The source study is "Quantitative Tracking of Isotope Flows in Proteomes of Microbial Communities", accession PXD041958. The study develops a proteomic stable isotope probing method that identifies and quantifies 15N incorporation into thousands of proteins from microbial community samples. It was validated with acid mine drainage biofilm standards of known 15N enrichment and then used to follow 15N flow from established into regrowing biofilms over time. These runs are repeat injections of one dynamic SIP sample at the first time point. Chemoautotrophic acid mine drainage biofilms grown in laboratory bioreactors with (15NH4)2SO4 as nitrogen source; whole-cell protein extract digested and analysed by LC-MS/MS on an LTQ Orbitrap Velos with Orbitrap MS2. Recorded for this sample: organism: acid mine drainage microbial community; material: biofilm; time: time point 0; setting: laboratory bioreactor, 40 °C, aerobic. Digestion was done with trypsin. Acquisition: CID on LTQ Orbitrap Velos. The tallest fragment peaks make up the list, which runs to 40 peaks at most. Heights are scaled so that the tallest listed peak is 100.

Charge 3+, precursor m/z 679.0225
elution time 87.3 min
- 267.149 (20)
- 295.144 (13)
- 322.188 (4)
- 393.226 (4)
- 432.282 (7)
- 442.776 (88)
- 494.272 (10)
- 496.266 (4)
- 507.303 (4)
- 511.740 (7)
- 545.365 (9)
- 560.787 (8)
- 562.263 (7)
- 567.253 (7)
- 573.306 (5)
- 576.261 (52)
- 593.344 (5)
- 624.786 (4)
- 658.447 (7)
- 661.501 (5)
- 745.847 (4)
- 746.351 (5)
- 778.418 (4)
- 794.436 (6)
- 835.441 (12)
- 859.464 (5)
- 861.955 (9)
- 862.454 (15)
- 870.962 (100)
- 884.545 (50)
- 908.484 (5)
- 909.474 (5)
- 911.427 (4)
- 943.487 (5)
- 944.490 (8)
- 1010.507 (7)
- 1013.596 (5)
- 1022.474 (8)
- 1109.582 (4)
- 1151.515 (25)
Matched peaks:
- 432.282: y4
- 545.365: y5 +I
- 658.447: y6 +I
- 884.545: y8 +PQ(+0.98)
- 442.776: y8++
- 1013.596: y9 +E
- 507.303: y9++
- 835.441: y15++
- 870.962: y16++ +A
- 944.490: y17++ +F
- 295.144: b2 +FF
- 1022.474: b9
- 511.740: b9++
- 1151.515: b10 +E
- 576.261: b10++
- 624.786: b11++ +P
- 745.847: b13++ +Q(+0.98)I
- 861.955: y16-H2O++
- 862.454: y16-NH3++
- 567.253: b10-H2O++
- 267.149: a2
- 746.351: b13++ iso1
Peptide: FFASEHFGVEPQ(+0.98)IITLAK (prob. 0.98)
Formula: C97H143N21O27
Precursor error: -0.3 ppm
Share of listed intensity explained: 82%
Bond coverage: 9 of 17